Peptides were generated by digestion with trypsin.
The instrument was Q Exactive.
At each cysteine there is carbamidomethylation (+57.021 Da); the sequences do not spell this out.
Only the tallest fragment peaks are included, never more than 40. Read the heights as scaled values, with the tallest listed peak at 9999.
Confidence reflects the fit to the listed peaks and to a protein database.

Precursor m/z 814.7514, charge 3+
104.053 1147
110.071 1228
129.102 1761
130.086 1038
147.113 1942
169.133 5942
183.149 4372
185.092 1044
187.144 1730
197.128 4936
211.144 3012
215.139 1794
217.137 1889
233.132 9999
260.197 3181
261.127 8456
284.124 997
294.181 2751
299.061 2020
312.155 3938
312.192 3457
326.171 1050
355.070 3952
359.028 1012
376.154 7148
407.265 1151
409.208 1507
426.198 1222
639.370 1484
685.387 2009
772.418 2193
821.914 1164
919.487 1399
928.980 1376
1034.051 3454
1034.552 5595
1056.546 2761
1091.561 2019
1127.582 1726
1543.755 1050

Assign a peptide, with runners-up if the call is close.
* M(+15.99)LDPLTIVDMAVAHFSPVNDLK: 99%

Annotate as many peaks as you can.
104.05 immonium M, 110.07 immonium H, 129.10 y1-H2O, 130.09 y1-NH3, 147.11 y1, 183.15 internal PL-CO, 185.09 internal SP, 187.14 internal LT-CO, 197.13 b2-CH4SO, 211.14 internal PL, 215.14 internal LT, 233.13 a2, 260.20 y2, 261.13 b2, 294.18 internal PLT-H2O, 312.16 b3-CH4SO, 312.19 internal PLT, 326.17 internal LDP, 376.15 b3, 409.21 b4-CH4SO, 426.20 internal PVND, 639.37 internal PLTIVD, 685.39 y6, 772.42 y7, 821.91 y15^2+, 919.49 y8, 928.98 y17^2+, 1034.05 y19^2+, 1034.55 y19^2+ iso1, 1056.55 y9, 1091.56 y20^2+, 1127.58 y10, 1543.76 y14

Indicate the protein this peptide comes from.
Coenzyme A biosynthesis bifunctional protein CoaBC (coaBC, P0ABQ0), residues 166 to 187.

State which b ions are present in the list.
b2 and b3.